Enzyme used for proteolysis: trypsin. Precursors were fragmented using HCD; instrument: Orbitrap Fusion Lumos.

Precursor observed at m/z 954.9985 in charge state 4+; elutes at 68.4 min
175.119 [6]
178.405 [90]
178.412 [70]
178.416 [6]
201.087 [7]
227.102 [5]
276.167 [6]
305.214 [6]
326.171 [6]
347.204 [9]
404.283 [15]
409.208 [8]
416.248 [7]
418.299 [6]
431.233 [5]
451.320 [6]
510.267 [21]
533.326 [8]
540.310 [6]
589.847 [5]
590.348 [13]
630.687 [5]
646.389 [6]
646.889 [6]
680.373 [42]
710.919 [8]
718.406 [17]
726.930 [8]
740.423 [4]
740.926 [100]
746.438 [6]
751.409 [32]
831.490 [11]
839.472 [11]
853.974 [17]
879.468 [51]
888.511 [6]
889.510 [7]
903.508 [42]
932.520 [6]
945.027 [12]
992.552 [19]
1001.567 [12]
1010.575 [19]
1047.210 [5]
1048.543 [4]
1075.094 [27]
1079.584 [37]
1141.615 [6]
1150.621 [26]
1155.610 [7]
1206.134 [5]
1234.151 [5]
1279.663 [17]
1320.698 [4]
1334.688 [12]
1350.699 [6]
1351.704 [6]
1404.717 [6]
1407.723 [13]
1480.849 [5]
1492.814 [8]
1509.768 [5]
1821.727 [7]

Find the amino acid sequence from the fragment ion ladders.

A neutral mass of 3815.965 Da follows from the precursor at m/z 954.9985 with charge 4+.

The y ions, taken from the C-terminus, build up from water plus a proton (19.018):
y1 175.119: +156.101 = R
y2 276.167: +101.048 = T
y3 347.204: +71.037 = A
y4 510.267: +163.063 = Y
y6 680.373: +170.106 = a gap that may be A + V, or G + L/I (this step gives no order)
y7 751.409: +71.036 = A
y8 879.468: +128.059 = Q
y9 992.552: +113.084 = L/I
y10 1079.584: +87.032 = S
y11 1150.621: +71.037 = A
y12 1279.663: +129.042 = E
y13 1350.699: +71.036 = A
y14 1407.723: +57.024 = G
Gap from the last y ion to MH+: 2409.25 = a gap, left open

Beginning at a proton (1.007), read the b ions from the N-terminus:
b1 404.283: +403.276 = V with the terminal +304.21
b2 533.326: +129.043 = E
b3 590.348: +57.022 = G
b4 718.406: +128.058 = Q
b5 831.490: +113.084 = L/I
b6 888.511: +57.021 = G
b7 1048.543: +160.032 = C(+57.02)
b8 1480.849: +432.306 = K(+304.21)

Between the cleavages of b 1480.849 and y 1407.723, by the precursor mass: 929.41 = a gap, left open

These steps get as far as (tmtpro)-VEGQLGC(cam)K(tmtpro){929.41}GAEASLQA{170.106}YATR, leaving the gaps open. Mass does not tell L from I, so L stands for either.

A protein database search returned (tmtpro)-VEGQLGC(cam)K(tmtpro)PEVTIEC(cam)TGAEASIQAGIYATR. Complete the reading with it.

PEVTIEC(cam)T accounts for the 929.41 gap (calc. 929.416).
GI accounts for the 170.106 gap (calc. 170.106).
Peptide mass: 3815.968 Da (calculated).

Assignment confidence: 0.99
Marked peaks: 740.93 (b(8)(2+)); 879.47 (y(8)); 680.37 (y(6)); 903.51 (b(11)(2+)); 1079.58 (y(10)); 751.41 (y(7)); 1075.09 (b(14)(2+)); 1150.62 (y(11)); 510.27 (y(4)); 992.55 (y(9)); 1010.58 (b(13)(2+)); 1279.66 (y(12)); 853.97 (b(10)(2+)); 718.41 (b(4)); 404.28 (b(1)); 1407.72 (y(14)); 590.35 (b(3)); 1001.57 (b(13)-H2O(2+)); 945.03 (b(12)-H2O(2+)); 831.49 (b(5)); 347.20 (y(3)); 533.33 (b(2)); 201.09 (internal-AE); 888.51 (b(6)); 1404.72 (b(21)-NH3(2+)); 276.17 (y(2)); 175.12 (y(1)); 1351.70 (y(13) M+1); 305.21 (whole tag); 1350.70 (y(13)); 326.17 (internal-PEV); 227.10 (internal-PE); 1480.85 (b(8)); 1234.15 (b(17)(2+)); 431.23 (y(8)-H2O(2+)); 1048.54 (b(7))